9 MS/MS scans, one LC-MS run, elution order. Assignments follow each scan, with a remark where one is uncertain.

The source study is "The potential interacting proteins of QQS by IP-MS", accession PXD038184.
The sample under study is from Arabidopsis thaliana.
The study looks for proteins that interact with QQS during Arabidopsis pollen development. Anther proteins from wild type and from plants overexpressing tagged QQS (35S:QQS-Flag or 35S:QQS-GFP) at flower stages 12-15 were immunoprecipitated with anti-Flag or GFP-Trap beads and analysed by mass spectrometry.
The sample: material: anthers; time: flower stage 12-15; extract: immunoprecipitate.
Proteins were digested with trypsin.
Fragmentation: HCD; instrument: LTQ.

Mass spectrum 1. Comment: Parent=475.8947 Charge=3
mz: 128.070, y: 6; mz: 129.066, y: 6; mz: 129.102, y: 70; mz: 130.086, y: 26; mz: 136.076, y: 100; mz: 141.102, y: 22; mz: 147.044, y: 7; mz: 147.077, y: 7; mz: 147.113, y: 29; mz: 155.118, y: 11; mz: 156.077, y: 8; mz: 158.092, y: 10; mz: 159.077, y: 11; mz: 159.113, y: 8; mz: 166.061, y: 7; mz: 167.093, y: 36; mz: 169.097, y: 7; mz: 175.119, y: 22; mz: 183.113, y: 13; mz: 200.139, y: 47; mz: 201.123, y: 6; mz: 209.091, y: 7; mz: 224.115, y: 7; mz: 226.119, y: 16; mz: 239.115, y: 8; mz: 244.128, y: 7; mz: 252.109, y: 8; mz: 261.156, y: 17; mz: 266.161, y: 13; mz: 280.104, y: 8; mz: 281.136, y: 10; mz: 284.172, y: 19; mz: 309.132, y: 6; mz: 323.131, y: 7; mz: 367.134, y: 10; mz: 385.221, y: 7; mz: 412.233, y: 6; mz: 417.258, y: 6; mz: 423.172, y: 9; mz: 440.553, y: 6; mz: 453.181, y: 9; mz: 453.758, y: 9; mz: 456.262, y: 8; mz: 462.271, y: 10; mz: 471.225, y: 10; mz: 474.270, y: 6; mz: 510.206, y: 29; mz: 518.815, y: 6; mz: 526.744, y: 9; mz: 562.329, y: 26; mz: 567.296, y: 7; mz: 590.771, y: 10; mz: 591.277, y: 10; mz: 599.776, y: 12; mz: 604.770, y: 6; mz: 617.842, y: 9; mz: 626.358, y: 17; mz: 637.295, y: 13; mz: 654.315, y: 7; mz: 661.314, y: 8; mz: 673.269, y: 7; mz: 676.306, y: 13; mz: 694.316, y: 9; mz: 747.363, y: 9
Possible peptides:
1. NIEQH(cam)ASDNVNK	0.65
Assignments:
ion	m/z
y(1)-18	129.102
a(2)	200.139
y(1)	147.113
y(1)-17	130.086
y(2)	261.156
y(10)^2	599.776
y(8)^2	471.225
y(10)-18^2 13C	591.277
y(10)-18^2	590.771
y(9)-17^2	526.744
y(7)	747.363
y(2)-17	244.128
y(4)	474.270

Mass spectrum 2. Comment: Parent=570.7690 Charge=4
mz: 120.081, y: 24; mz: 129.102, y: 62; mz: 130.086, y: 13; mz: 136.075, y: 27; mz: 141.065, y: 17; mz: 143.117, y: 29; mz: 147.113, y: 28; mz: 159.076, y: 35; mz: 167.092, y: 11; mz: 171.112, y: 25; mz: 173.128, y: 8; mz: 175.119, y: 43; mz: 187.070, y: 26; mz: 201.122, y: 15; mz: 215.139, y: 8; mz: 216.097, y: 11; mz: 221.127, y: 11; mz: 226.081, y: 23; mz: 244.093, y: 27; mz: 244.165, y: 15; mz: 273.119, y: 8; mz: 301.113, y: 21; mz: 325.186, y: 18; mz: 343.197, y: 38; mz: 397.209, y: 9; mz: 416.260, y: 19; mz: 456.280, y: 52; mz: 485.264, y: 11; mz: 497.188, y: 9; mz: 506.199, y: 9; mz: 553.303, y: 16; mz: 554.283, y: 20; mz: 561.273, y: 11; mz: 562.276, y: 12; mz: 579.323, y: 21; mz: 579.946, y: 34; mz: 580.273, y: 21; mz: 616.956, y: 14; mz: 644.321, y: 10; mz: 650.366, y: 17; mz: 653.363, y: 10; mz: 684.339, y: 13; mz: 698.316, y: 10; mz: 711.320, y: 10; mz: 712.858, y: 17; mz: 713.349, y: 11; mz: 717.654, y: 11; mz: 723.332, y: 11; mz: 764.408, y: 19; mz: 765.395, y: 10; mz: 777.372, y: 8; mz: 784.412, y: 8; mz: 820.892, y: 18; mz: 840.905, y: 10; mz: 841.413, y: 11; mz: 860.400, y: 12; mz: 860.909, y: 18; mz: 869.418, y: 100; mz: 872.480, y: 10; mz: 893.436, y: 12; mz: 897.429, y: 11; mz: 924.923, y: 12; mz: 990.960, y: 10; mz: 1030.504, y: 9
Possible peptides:
1. IGENEPSEH(cam)SIHENAYGLAR	0.30
2. IGENEPSEHSIH(cam)ENAYGLAR	0.20
3. IGENEPSE(cam)HSIHENAYGLAR	0.15
The site of the modification is ambiguous.
Assignments, taking the likeliest candidate:
ion	m/z
y(15)^2	869.418
y(1)	175.119
y(15)^3	579.946
a(2)	143.117
imm Y	136.075
b(2)	171.112
y(5)	579.323
int(GEN)	301.113
y(4)	416.260
y(7)	764.408
y(14)^2	820.892
y(15)-17^2	860.909
y(6)	650.366
y(12)^2	712.858
y(16)-18^2	924.923
y(8)	893.436
y(17)^2	990.960
y(9)	1030.504
y(13)^2	777.372

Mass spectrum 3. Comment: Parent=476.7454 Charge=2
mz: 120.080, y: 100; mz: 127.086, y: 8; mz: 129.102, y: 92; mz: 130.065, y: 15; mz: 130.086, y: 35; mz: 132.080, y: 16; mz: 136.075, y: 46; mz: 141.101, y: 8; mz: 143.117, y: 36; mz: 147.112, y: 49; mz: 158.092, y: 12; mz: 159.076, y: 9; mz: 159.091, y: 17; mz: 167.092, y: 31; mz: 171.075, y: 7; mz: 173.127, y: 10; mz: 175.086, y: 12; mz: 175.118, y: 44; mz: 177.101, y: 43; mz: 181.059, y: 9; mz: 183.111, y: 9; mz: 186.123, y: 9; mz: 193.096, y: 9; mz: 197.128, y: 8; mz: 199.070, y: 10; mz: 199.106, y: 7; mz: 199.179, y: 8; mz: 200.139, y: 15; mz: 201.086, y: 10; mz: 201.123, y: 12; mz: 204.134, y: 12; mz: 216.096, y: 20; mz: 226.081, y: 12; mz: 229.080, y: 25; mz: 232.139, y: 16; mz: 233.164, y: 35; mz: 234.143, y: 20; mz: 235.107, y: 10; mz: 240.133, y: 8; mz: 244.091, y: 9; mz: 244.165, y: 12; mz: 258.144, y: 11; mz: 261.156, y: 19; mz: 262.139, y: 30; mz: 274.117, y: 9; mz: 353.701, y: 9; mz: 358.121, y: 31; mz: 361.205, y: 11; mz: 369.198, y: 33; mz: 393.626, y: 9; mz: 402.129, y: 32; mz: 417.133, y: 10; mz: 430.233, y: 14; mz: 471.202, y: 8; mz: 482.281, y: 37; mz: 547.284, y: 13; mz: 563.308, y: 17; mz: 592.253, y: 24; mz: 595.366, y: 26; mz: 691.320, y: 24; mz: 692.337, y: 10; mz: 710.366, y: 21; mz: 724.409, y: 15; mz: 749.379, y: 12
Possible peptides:
1. (fo)-EAELIHGR	0.85
Mass error: -1.2 ppm
Explained intensity: 21%
Residues whose order the peaks leave open: E1-A2
Assignments:
ion	m/z
y(1)	175.118
y(4)	482.281
y(3)	369.198
b(3)	358.121
y(5)	595.366
b(2)	229.080
y(2)	232.139
y(6)	724.409
y(1)-17	158.092
a(2)	201.086
y(6)-18^2	353.701
b(4)	471.202

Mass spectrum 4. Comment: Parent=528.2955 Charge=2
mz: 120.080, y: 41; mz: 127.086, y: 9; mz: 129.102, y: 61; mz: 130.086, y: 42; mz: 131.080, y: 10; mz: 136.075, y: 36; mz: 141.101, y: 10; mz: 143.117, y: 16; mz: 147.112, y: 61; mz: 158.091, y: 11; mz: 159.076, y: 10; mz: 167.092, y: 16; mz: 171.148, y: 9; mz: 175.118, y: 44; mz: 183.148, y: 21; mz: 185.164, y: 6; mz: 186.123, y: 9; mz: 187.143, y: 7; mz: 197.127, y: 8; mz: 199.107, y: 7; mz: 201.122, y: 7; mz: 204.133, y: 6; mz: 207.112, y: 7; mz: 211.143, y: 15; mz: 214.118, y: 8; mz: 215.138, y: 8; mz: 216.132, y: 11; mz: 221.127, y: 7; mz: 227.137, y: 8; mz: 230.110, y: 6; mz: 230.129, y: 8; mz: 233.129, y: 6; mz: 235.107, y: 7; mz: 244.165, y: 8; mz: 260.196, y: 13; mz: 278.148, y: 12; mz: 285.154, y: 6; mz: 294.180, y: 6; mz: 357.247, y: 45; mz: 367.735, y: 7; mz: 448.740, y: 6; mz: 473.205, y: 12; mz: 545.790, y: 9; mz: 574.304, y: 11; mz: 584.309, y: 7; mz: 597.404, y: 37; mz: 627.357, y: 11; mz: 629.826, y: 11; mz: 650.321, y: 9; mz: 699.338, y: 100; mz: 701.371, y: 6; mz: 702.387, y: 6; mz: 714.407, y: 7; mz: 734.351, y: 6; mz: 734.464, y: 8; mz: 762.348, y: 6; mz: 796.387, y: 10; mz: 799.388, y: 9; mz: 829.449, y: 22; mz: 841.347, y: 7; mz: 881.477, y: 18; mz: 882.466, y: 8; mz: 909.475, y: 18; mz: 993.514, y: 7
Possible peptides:
1. (fo)-VVSNRDPLK	0.90
Mass error: -0.6 ppm
Explained intensity: 42%
Residues whose order the peaks leave open: V1-V2, S3-R5
Assignments:
ion	m/z
b(6)	699.338
y(1)-18	129.102
y(1)	147.112
y(3)	357.247
y(1)-17	130.086
y(7)	829.449
a(8)	881.477
b(8)	909.475
y(2)	260.196
int(SNRD)	473.205
b(7)	796.387
b(2)	227.137
b(5)	584.309

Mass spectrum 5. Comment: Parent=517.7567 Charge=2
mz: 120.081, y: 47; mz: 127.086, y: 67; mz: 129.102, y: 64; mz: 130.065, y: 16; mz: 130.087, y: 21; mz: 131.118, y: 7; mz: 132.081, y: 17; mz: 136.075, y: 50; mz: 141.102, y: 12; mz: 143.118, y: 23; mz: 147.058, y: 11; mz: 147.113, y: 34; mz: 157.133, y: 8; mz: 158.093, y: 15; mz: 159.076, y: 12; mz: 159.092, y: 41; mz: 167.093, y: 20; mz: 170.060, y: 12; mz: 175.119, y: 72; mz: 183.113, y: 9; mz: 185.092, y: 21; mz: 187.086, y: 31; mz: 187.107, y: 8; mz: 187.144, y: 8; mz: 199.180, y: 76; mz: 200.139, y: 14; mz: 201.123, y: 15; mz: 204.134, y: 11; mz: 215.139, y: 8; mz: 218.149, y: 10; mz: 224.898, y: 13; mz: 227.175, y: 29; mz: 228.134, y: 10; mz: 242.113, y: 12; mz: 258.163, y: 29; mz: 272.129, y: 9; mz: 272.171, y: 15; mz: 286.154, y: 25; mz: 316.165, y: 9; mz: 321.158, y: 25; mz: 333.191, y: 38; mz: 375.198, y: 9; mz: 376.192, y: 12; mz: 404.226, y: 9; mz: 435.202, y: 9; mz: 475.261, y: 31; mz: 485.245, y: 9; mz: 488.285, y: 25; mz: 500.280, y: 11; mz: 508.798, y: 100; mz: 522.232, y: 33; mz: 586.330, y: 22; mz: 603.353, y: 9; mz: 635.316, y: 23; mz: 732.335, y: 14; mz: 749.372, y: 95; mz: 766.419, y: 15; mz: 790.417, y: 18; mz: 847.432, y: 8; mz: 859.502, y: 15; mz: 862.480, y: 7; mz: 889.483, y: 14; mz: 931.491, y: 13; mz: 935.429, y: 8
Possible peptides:
1. VWNLSNC(pam)K	0.75
Assignments:
ion	m/z
y(1)-18	129.102
imm W	159.092
y(1)	147.113
y(4)	522.232
b(2)	286.154
y(2)	321.158
y(5)	635.316
y(1)-17	130.087
y(6)-17	732.335
y(3)	435.202
y(7)	935.429

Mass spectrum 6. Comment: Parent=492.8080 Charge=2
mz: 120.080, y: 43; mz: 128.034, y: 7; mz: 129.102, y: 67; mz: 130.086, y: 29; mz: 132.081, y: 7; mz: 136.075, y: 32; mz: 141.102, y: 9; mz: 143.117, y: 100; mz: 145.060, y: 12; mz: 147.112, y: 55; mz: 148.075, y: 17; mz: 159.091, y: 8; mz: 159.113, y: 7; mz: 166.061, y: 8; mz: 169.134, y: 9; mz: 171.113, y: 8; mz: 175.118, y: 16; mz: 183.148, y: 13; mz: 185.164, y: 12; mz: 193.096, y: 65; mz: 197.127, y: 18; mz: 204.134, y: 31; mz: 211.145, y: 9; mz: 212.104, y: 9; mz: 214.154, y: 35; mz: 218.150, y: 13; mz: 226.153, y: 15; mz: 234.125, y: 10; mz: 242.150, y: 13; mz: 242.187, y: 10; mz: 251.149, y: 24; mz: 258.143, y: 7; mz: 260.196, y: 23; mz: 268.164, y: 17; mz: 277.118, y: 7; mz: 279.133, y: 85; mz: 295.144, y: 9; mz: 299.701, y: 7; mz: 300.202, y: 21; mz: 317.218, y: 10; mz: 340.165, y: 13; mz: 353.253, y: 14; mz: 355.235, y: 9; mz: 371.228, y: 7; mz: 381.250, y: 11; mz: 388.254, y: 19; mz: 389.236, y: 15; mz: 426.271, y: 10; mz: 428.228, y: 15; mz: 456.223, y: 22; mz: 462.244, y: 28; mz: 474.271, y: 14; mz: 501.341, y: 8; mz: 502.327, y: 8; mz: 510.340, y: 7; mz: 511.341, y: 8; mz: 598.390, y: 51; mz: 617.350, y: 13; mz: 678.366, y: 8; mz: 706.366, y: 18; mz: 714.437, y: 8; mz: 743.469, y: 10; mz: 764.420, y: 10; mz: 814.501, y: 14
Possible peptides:
1. (cam)-LAQLLIEK	0.90
Mass error: -0.1 ppm
Explained intensity: 35%
Residues whose order the peaks leave open: Q3-L4, I6-E7
Assignments:
ion	m/z
a(1)	143.117
y(1)-18	129.102
y(1)	147.112
y(5)-17	598.390
a(2)	214.154
y(1)-17	130.086
y(3)	389.236
y(7)	814.501
b(2)	242.150
y(6)	743.469
int(AQLL)	426.271
int(QLL)	355.235
y(4)	502.327
b(1)	171.113
y(3)-18	371.228
y(2)-18	258.143

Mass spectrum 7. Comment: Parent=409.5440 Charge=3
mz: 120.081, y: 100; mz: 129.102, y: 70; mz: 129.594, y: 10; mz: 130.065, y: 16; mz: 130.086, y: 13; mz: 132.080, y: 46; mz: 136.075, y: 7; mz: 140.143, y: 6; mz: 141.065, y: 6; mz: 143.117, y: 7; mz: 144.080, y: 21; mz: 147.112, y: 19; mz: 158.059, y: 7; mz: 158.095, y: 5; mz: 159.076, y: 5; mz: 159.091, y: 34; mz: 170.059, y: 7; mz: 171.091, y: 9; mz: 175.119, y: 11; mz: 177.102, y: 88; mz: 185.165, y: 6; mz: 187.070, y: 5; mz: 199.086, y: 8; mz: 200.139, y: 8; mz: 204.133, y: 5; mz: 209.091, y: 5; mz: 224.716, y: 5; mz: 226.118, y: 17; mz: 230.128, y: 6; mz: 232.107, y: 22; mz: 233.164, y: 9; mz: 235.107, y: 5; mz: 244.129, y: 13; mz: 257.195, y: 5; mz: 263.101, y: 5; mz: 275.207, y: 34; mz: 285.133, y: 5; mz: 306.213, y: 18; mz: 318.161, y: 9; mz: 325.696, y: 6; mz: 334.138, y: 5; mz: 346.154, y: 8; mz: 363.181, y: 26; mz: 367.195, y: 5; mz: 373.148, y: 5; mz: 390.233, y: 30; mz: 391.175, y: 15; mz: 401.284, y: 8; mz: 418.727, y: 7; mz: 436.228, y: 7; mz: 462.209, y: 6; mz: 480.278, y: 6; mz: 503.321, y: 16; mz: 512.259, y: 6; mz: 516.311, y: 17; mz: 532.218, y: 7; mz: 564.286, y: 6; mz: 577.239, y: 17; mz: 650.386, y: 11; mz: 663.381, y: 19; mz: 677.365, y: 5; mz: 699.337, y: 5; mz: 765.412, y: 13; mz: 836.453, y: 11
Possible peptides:
1. (cam)-FWADFIDKK	0.70
Assignments:
ion	m/z
imm F	120.081
a(1)	177.102
y(1)-18	129.102
imm W	159.091
y(2)	275.207
y(3)	390.233
a(2)	363.181
y(1)	147.112
b(4)	577.239
y(4)	503.321
b(2)	391.175
y(1)-17	130.086
y(6)	765.412
int(DK)	244.129
y(5)	650.386
y(7)	836.453
y(2)-17^2	129.594
y(7)^2	418.727
b(3)	462.209
y(5)^2	325.696
y(2)-18	257.195
int(ADF)	334.138
int(AD-28)	159.076
int(DF-28)	235.107
int(AD)	187.070
int(DF)	263.101
int(WAD)	373.148

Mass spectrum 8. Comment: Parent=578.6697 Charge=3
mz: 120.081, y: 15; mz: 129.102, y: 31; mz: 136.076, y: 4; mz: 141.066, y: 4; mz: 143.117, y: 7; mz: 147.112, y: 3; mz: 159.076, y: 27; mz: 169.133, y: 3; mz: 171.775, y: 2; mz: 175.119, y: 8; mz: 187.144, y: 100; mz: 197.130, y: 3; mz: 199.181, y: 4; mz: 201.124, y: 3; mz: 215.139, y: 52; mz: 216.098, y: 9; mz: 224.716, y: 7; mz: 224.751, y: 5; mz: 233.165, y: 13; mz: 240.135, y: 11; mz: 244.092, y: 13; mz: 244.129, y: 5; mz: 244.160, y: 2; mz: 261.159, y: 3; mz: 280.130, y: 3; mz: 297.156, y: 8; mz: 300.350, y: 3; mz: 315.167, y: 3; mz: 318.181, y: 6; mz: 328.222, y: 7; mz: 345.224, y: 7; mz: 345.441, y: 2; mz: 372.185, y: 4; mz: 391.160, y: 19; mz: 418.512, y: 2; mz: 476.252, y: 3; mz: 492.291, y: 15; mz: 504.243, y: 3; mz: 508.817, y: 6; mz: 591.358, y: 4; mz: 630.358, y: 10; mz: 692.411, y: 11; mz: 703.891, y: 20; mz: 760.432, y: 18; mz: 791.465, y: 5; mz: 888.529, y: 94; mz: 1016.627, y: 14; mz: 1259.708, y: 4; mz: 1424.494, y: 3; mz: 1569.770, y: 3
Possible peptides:
1. TLLFGE(cam)KPVTVFGIR	0.75
Assignments:
ion	m/z
a(2)	187.144
y(8)	888.529
b(2)	215.139
y(12)^2	703.891
int(FGE(cam))	391.160
y(13)^2	760.432
y(4)	492.291
imm F	120.081
y(9)	1016.627
int(LF-28)	233.165
int(GE(cam))	244.092
y(6)	692.411
y(11)^2	630.358
int(GE(cam)-28)	216.098
y(1)	175.119
int(E(cam)K-18)	297.156
b(3)	328.222
y(3)	345.224
y(9)^2	508.817
int(LFG)	318.181
y(5)	591.358
y(11)	1259.708
int(GE(cam)K)	372.185
int(LF)	261.159
int(E(cam)K)	315.167
int(LFGE(cam))	504.243
b(2)-18	197.130
int(VT)	201.124

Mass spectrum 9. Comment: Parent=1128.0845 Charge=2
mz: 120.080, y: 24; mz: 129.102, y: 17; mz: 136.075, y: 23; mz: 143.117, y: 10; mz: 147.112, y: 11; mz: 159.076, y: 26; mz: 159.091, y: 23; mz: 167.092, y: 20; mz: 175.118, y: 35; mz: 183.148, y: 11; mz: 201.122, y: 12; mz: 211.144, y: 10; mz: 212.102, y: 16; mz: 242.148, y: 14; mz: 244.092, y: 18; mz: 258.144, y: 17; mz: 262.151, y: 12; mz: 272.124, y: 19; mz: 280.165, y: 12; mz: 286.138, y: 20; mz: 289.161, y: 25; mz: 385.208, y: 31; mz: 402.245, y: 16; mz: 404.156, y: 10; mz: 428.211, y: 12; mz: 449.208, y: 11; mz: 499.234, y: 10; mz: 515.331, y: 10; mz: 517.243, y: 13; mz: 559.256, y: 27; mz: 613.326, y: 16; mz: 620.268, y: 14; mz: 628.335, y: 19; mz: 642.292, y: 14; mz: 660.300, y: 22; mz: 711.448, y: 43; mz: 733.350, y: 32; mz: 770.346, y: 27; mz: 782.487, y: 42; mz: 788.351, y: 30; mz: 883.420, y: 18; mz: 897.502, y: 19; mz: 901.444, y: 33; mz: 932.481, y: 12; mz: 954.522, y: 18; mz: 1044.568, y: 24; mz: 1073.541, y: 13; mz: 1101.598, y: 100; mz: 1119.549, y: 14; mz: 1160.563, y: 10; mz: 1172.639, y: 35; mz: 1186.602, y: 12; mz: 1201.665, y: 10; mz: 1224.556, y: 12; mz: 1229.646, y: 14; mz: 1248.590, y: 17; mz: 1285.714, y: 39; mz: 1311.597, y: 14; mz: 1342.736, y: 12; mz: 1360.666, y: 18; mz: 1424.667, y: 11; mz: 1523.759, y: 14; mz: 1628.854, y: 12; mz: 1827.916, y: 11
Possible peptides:
1. (cam)-ALGEAQDDILQFDAPVLINR	0.55
2. ALGE(cam)AQDDILQFDAPVLINR	0.15
The site of the modification is ambiguous.
Assignments, taking the likeliest candidate:
ion	m/z
y(6)	711.448
y(7)	782.487
y(11)	1285.714
y(10)	1172.639
y(1)	175.118
y(2)	289.161
imm F	120.080
y(9)	1044.568
y(8)	897.502
y(3)	402.245
b(2)	242.148
b(4)	428.211
y(14)	1628.854
y(4)	515.331